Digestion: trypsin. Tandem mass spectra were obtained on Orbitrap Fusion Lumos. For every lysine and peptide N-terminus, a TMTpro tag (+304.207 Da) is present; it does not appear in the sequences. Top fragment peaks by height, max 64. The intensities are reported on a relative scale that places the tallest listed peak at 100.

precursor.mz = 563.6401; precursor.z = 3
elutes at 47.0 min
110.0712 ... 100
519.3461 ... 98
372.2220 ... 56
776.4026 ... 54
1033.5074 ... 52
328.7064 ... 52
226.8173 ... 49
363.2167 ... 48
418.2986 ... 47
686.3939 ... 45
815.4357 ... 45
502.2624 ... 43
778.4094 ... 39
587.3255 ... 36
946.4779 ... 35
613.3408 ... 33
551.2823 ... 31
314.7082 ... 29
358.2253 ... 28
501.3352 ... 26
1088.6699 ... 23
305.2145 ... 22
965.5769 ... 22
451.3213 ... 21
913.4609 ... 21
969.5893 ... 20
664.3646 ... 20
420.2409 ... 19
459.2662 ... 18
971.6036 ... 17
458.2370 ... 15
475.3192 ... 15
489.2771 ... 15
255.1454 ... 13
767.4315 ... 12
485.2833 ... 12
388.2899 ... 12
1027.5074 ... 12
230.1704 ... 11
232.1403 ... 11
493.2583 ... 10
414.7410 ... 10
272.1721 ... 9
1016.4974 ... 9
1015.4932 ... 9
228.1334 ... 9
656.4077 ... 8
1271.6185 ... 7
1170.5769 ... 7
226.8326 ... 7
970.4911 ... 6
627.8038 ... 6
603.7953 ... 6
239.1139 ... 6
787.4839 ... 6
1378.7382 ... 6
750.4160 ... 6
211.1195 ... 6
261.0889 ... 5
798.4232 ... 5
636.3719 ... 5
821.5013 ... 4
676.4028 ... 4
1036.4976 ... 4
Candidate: LTHSMEVQQVGR (confidence 99%)
Elemental formula: C65[13C]7H122N20[15N]2O22S
Mass error: -0.9 ppm
Explained intensity: 57%
Cleavages seen: 9 of 11
Neutral mass: 1687.898 Da
Peak labels: y2 (232.1403); y4 (459.2662); y5 (587.3255); y6 (686.3939); y7 (815.4357); y8 (946.4779); y9 (1033.5074); y10 (1170.5769); y11 (1271.6185); b1 (418.2986); b2 (519.3461); b3 (656.4077); b3(2+) (328.7064); b4(2+) (372.2220); b6(2+) (502.2624); y9-H2O (1015.4932); y11-NH3(2+) (627.8038); b2-H2O (501.3352); b4-H2O(2+) (363.2167); b6-H2O(2+) (493.2583); TH-CO internal (211.1195); VQ internal (228.1334); TH internal (239.1139); ME internal (261.0889); Imm-H (110.0712); whole tag (305.2145); y9-H2O+i (1016.4974)